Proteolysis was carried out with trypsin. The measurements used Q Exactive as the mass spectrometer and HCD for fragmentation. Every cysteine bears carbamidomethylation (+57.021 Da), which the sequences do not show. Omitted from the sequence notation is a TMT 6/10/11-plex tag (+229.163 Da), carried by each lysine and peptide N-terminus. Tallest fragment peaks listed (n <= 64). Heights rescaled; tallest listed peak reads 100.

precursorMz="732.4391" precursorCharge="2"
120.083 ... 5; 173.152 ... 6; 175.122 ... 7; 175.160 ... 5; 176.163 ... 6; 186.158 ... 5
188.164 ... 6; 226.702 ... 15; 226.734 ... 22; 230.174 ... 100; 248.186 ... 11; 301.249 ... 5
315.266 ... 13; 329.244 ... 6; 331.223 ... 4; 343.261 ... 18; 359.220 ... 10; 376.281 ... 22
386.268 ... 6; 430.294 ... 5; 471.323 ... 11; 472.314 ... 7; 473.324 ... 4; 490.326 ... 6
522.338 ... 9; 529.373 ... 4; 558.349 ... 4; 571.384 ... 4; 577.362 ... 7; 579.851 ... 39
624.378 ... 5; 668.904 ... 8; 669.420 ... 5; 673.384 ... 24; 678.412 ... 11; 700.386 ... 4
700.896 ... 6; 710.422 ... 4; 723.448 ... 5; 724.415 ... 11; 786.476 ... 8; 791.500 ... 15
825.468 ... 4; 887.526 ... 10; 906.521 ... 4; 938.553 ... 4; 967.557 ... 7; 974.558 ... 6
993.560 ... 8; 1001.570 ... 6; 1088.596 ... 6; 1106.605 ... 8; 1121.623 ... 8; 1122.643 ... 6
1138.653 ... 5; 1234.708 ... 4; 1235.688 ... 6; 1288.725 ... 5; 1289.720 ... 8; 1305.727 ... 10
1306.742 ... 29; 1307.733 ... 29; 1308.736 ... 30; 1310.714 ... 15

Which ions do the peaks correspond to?
376.281: y1
490.326: y2
577.362: y3
678.412: y4
791.500: y5
906.521: y6
993.560: y7
1121.623: y8
343.261: b1
471.323: b2
558.349: b3
673.384: b4
786.476: b5
887.526: b6
974.558: b7
1088.596: b8
472.314: y2-H2O
315.266: a1
723.448: precursor-H2O(2+)
230.174: intact tag
473.324: y2-H2O iso1
1122.643: y8 iso1

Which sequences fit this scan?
{"LQSDLTSNK": "confident"}

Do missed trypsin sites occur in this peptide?
No, none.

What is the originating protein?
Lysine-specific demethylase JMJ14 (JMJ14, Q8GUI6), residues 635 to 643 (not unique: other genes encoding it, 3).

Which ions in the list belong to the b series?
b1, b2, b3, b4, b5, b6, b7 and b8.

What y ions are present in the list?
y1, y2, y3, y4, y5, y6, y7 and y8.